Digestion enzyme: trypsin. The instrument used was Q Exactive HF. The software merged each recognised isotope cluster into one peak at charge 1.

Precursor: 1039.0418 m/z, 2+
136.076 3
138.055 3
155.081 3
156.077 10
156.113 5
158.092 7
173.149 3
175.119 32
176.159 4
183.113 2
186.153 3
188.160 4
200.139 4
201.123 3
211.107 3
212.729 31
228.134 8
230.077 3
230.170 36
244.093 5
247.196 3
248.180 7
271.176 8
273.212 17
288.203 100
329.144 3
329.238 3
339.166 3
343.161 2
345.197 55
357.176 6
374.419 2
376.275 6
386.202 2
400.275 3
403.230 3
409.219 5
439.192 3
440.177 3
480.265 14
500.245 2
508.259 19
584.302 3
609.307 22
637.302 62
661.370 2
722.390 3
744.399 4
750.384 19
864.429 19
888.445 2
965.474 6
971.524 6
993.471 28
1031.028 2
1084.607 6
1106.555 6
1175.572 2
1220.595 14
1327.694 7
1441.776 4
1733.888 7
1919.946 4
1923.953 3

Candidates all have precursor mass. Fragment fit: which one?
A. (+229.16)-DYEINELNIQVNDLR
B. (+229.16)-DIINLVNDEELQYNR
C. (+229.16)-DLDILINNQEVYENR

Answer: A
The counts of b and y ions that match are 15 for A, 2 for B and 2 for C.

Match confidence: confident, 99%
Assigned peaks: 136.076: imm. Y, 158.092: y1-NH3, 175.119: y1, 200.139: int(IN-CO), 228.134: int(IN), 230.077: int(ND), 230.170: cleaved tag, 244.093: int(NE), 271.176: y2-NH3, 288.203: y2, 329.144: int(VND), 339.166: int(EIN-H2O), 343.161: int(NDL), 345.197: b1, 357.176: int(EIN), 386.202: y3-NH3, 403.230: y3, 480.265: a2, 500.245: y4-NH3, 508.259: b2, 609.307: a3, 637.302: b3, 722.390: a4, 744.399: y6, 750.384: b4, 864.429: b5, 965.474: a6, 971.524: y8, 993.471: b6, 1084.607: y9, 1106.555: b7, 1220.595: b8, 1327.694: y11